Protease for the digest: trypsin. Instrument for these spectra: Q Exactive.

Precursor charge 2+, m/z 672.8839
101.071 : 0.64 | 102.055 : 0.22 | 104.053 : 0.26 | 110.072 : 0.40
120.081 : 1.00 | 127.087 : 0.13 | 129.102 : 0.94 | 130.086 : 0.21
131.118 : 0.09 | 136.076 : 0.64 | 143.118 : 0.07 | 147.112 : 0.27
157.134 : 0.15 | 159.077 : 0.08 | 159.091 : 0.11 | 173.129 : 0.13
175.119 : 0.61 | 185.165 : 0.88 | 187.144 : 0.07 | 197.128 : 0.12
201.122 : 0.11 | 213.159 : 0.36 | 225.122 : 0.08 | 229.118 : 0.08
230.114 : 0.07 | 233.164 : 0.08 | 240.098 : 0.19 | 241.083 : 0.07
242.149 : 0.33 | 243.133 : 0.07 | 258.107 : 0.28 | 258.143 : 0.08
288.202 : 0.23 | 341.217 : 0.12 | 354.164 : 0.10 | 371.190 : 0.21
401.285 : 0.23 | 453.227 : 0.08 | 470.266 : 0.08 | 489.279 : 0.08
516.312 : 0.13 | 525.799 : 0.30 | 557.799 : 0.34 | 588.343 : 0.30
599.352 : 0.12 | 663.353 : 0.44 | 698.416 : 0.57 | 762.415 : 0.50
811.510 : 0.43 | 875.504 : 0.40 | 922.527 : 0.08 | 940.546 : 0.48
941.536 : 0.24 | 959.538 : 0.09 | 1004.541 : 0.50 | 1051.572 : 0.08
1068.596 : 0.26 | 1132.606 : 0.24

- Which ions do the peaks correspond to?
  101.071  Q immonium
102.055  E immonium
104.053  M immonium
175.119  y1
185.165  a2
213.159  b2
288.202  y2
341.217  b3
371.190  internal LQE
401.285  y3
516.312  y4
557.799  y9-H2O^2+
599.352  y5-CH4SO
663.353  y5
698.416  y6-CH4SO
762.415  y6
875.504  y7
940.546  y8-CH4SO
1004.541  y8
1068.596  y9-CH4SO
1132.606  y9

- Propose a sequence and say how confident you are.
  VLQELVM[Oxidation]DILR - firm, 99%

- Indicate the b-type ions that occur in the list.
  b2 and b3.

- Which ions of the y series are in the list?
  y1, y2, y3, y4, y5, y6, y7, y8 and y9.

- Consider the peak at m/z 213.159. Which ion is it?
  That peak, m/z 213.159, is b2: the first 2 residues (VL), charge 1+.

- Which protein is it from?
  Coatomer subunit beta (DPMN_050297, A0A9D4HM55), residues 360 to 370.